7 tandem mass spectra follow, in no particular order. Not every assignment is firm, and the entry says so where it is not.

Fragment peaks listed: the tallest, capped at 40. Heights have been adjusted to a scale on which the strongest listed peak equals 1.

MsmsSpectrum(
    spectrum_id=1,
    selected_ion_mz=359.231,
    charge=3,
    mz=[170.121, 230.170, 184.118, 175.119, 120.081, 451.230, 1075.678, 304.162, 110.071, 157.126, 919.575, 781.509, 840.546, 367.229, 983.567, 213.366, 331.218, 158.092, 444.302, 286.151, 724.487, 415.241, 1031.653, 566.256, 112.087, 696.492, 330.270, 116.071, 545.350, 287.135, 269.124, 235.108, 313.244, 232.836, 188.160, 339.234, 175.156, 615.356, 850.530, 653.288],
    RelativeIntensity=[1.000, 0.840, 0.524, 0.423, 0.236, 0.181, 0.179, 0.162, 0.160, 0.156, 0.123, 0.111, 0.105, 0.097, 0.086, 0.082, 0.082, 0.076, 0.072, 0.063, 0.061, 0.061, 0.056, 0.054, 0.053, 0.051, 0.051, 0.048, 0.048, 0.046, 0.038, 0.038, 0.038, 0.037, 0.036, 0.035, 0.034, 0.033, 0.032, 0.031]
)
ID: (tmt)-TITVTRR
Estimated confidence: very likely, 90%
Chemical formula: C43[13C]4H87N14[15N]O13 | Intensity explained: 33%
Fragment ions: 112.087 (Imm-R-NH3), 158.092 (y1-NH3), 175.119 (y1), 230.170 (whole tag), 331.218 (b1), 415.241 (y3-NH3), 444.302 (b2), 545.350 (b3), 615.356 (y5-NH3), 1075.678 (precursor)

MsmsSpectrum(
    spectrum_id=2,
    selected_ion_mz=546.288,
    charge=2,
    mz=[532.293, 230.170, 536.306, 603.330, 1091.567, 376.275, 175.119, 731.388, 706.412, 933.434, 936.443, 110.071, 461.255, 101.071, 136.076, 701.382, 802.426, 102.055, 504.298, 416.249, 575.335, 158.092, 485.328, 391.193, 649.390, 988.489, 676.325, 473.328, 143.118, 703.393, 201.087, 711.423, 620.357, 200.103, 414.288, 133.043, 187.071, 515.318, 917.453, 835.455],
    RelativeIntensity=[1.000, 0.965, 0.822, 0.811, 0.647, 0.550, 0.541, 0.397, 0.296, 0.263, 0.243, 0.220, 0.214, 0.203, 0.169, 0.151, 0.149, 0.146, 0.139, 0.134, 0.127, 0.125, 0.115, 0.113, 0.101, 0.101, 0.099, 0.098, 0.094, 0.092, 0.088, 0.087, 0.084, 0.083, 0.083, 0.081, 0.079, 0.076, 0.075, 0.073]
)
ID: (tmt)-WVGESER
Estimated confidence: very likely, 90%
Chemical formula: C45[13C]4H75N12[15N]O15 | Intensity explained: 31%
Fragment ions: 102.055 (Imm-E), 158.092 (y1-NH3), 175.119 (y1), 230.170 (whole tag), 391.193 (y3), 416.249 (b1), 515.318 (b2), 676.325 (y6), 701.382 (b4), 917.453 (b6), 1091.567 (precursor)

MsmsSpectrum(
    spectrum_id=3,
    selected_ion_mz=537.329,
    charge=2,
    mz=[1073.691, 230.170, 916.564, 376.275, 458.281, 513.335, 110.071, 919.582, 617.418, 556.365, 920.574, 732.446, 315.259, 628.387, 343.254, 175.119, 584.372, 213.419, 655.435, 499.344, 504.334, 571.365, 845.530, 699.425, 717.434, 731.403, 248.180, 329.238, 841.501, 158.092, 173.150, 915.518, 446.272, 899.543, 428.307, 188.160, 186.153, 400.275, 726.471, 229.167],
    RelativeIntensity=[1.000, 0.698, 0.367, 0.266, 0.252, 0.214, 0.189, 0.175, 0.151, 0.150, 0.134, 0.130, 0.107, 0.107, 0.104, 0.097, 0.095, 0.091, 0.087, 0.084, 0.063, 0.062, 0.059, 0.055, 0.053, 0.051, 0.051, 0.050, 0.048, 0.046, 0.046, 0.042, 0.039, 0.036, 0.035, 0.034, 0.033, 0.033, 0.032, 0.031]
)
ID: (tmt)-IGVELTGR
Estimated confidence: very likely, 90%
Chemical formula: C44[13C]4H85N12[15N]O14 | Intensity explained: 26%
Fragment ions: 158.092 (y1-NH3), 175.119 (y1), 230.170 (whole tag), 315.259 (a1), 343.254 (b1), 400.275 (b2), 446.272 (y4), 499.344 (b3), 628.387 (b4), 731.403 (y7), 899.543 (b7)

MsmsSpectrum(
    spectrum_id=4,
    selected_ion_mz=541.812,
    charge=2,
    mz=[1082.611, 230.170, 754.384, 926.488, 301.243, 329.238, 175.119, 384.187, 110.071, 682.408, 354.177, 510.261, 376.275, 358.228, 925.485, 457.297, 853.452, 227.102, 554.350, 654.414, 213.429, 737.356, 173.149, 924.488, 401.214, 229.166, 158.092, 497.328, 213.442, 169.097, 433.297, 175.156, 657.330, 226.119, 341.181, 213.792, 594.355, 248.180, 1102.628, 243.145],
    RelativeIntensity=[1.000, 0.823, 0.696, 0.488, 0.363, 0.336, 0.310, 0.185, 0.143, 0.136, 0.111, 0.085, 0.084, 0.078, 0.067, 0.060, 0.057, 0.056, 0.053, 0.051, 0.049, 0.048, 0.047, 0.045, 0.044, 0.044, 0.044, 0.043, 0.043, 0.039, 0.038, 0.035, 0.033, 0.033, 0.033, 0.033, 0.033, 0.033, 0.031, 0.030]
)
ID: (tmt)-VPAGQPER
Estimated confidence: near certain, 99%
Chemical formula: C44[13C]4H80N13[15N]O14 | Intensity explained: 72%
Fragment ions: 158.092 (y1-NH3), 175.119 (y1), 226.119 (internal-PAG), 230.170 (whole tag), 301.243 (a1), 329.238 (b1), 354.177 (internal-PAGQ), 384.187 (y3-NH3), 401.214 (y3), 497.328 (b3), 554.350 (b4), 654.414 (a5), 657.330 (y6), 682.408 (b5), 737.356 (y7-NH3), 754.384 (y7), 1082.611 (precursor)

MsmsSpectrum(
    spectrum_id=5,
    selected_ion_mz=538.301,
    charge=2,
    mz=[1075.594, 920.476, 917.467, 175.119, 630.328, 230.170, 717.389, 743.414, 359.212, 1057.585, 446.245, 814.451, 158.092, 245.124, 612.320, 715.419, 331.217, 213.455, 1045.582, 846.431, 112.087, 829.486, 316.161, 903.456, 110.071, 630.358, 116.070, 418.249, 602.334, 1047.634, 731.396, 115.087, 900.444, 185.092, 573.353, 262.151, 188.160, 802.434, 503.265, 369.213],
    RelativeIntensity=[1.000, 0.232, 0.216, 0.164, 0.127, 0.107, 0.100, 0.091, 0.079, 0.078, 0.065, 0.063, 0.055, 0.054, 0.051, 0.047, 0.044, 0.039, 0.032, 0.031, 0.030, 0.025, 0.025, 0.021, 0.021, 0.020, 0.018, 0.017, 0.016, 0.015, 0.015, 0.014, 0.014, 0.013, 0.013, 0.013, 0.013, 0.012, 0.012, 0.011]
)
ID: (tmt)-ESPSLASR
Estimated confidence: near certain, 99%
Chemical formula: C42[13C]4H79N12[15N]O16 | Intensity explained: 72%
Fragment ions: 112.087 (Imm-R-NH3), 158.092 (y1-NH3), 175.119 (y1), 230.170 (whole tag), 245.124 (y2-NH3), 262.151 (y2), 316.161 (y3-NH3), 331.217 (a1), 359.212 (b1), 369.213 (internal-PSLA), 418.249 (a2), 446.245 (b2), 602.334 (a4), 612.320 (b4-H2O), 630.328 (b4), 630.358 (y6), 715.419 (a5), 717.389 (y7), 743.414 (b5), 814.451 (b6), 1075.594 (precursor)

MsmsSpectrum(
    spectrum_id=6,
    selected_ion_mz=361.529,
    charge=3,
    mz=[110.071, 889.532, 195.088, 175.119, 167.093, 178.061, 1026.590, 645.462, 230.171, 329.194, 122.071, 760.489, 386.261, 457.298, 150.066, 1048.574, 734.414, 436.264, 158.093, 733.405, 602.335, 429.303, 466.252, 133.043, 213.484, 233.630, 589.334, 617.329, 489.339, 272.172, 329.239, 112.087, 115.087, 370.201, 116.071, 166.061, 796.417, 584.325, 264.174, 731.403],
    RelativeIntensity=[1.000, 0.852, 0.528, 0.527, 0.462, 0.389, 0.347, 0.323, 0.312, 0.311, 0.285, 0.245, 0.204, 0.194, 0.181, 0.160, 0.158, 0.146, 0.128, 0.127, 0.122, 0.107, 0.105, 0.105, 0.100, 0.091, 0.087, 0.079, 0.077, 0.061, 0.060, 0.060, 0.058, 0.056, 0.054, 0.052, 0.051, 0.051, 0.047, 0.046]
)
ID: (tmt)-VGAC(cam)HGPR
Estimated confidence: near certain, 99%
Chemical formula: C42[13C]4H76N15[15N]O12S | Intensity explained: 41%
Fragment ions: 110.071 (Imm-H), 112.087 (Imm-R-NH3), 133.043 (Imm-C(cam)), 158.093 (y1-NH3), 175.119 (y1), 230.171 (whole tag), 233.630 (y4^2), 272.172 (y2), 329.194 (y3), 329.239 (b1), 386.261 (b2), 429.303 (a3), 457.298 (b3), 466.252 (y4), 589.334 (a4), 617.329 (b4)

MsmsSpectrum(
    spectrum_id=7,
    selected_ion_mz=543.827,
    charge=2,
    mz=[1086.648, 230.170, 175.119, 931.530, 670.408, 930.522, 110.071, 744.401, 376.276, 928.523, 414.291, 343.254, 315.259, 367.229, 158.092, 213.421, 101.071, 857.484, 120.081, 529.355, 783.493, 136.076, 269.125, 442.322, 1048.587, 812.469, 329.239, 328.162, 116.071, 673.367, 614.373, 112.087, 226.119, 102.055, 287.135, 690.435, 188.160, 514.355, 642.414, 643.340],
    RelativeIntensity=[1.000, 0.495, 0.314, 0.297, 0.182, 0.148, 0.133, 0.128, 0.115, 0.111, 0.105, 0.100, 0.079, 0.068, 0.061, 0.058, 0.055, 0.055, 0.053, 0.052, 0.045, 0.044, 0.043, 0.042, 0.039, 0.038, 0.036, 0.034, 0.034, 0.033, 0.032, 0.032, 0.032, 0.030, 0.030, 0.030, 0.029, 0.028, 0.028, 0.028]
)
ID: (tmt)-IAQQLER
Estimated confidence: toss-up, 50%
Alternative assignments: (tmt)-LAQQLER (toss-up, 50%)
Leucine and isoleucine cannot be told apart here.
Fragment ions for the first candidate: 101.071 (Imm-Q), 102.055 (Imm-E), 112.087 (Imm-R-NH3), 158.092 (y1-NH3), 175.119 (y1), 230.170 (whole tag), 287.135 (y2-NH3), 315.259 (a1), 328.162 (internal-AQQ), 343.254 (b1), 414.291 (b2), 514.355 (a3), 642.414 (a4), 670.408 (b4), 673.367 (y5), 744.401 (y6), 783.493 (b5), 1086.648 (precursor)

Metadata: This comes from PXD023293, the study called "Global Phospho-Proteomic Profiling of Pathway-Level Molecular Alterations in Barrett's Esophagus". The sample comes from Homo sapiens. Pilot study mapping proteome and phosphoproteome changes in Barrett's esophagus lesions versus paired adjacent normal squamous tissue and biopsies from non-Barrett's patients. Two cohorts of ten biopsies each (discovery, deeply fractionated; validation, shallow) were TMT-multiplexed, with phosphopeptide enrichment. The peptides come from proteins digested with trypsin. The data come from Q Exactive HF-X. Charge deconvolution was applied to those fragments whose charge was readable.